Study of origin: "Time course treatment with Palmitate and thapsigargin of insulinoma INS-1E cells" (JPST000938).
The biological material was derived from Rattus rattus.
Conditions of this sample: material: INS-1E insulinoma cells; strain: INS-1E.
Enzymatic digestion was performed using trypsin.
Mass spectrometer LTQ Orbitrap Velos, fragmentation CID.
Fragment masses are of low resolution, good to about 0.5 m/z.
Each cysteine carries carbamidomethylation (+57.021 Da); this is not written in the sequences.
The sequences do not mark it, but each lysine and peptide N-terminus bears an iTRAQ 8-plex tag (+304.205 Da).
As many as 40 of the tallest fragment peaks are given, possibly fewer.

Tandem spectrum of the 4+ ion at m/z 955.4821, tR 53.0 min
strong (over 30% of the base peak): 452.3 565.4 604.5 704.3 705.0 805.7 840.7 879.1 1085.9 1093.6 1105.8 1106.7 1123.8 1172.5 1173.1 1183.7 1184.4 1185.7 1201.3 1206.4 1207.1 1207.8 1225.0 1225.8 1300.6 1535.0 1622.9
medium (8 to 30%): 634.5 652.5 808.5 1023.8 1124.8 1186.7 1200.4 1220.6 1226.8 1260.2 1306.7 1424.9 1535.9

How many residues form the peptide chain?
Residue count: 27.

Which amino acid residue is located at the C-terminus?
R = arginine.

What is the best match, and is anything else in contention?
FISVGYVDDTQFVRYDSDAENPKYEPR (confidence 0.99)

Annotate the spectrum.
[(452.3, "b1"), (565.4, "b2"), (604.5, "y7(2+)"), (634.5, "b3-H2O"), (652.5, "b3"), (805.7, "y11(2+)"), (808.5, "b5"), (840.7, "y18(3+)"), (879.1, "y19(3+)"), (1023.8, "y23(3+)"), (1085.9, "b23(3+) or y25(3+)"), (1093.6, "y6"), (1105.8, "b16(2+)"), (1206.4, "b18(2+)"), (1207.8, "y7"), (1260.2, "y18(2+)"), (1300.6, "b9"), (1306.7, "b20(2+)"), (1424.9, "y21(2+)"), (1535.0, "y23(2+)")]

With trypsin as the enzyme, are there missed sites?
No cut occurred after R14 and K23, so the count is 2.

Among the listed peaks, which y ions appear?
y6, y7, y11, y18, y19, y21 and y23.

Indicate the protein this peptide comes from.
MHC class Ib alpha chain (O62935, Rattus norvegicus), residues 22 to 48; it is shared, with other genes numbering 1.